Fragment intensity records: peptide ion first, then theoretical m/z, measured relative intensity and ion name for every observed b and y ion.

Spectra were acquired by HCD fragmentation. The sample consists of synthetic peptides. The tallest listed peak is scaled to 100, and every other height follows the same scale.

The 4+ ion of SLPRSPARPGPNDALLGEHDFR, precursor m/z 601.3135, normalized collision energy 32
175.119	5	y1
201.123	7	b2
287.640	20	y4++
322.187	44	y2
380.672	17	y6++
433.254	2	b8++
437.214	27	y3
449.237	2	b13+++
529.275	2	y9++
574.273	20	y4
615.839	5	b12++
673.352	85	b13++
694.356	27	b20+++
703.316	10	y5
708.871	90	b14++
760.337	68	y6
765.413	100	b15++
769.373	2	y14++
821.955	15	b16++
850.466	15	b17++
873.421	32	y7
914.987	20	b18++
986.505	5	y8

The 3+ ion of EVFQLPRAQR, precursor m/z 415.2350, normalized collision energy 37
175.119	29	y1
229.118	3	b2
265.662	2	y4++
303.178	3	y2
314.188	45	y5++
370.730	57	y6++
374.215	13	y3
434.759	62	y7++
471.264	9	b8++
508.293	100	y8++
557.828	6	y9++
627.369	8	y5
740.453	3	y6

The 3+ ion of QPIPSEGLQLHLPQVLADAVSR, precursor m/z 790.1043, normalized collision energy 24
226.119	7	b2
339.203	22	b3
432.257	9	y4
528.296	28	y10++
547.283	7	y5
584.838	7	y11++
600.822	13	b11++
618.321	15	y6
653.367	9	y12++
657.364	15	b12++
709.909	9	y13++
731.405	15	y7
773.939	11	y14++
830.473	13	y8
858.991	39	y16++
923.513	20	y17++
958.532	4	y9
967.029	15	y18++
1015.555	100	y19++
1055.584	67	y10
1072.097	11	y20++
1168.668	7	y11

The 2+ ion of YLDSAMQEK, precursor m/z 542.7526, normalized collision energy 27
147.113	1	y1
276.155	3	y2
277.155	24	b2
392.182	7	b3
404.214	3	y3
461.221	1	y8++
535.254	7	y4
606.292	7	y5
693.324	18	y6
808.351	100	y7
809.350	28	b7
921.435	15	y8